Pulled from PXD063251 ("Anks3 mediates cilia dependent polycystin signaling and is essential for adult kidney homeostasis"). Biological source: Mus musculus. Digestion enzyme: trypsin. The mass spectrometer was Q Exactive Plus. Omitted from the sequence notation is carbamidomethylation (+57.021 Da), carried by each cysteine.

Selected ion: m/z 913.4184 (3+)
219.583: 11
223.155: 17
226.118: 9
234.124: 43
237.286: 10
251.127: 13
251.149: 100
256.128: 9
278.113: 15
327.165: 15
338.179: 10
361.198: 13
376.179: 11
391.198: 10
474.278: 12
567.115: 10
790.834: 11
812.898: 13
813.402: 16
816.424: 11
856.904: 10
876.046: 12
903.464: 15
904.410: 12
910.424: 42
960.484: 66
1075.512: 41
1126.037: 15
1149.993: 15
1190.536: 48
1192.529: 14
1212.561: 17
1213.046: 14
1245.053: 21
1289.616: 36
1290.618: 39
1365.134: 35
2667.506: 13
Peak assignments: a2 = 223.155; int. PQ = 226.118; b2 = 251.149; b3 = 338.179; y2 = 361.198; y3 = 474.278; y7 = 816.424; y8 = 903.464; y9 = 960.484; y10 = 1075.512; y11 = 1190.536; y22-NH3++ = 1192.529; y12 = 1289.616; y12 isotope = 1290.618
Peptide matches:
  LHSSPQM(+15.99)AAQHNMVDDGSGGVEIWR (confidence 55%)
  LHSSPQMAAQHNM(+15.99)VDDGSGGVEIWR (confidence 35%)
Same sequence; the site is what is uncertain.
Source protein: Scinderin (Scin, Q60604)
Location: 378-402
Organism: Mus musculus
Observed mass: 2737.233 Da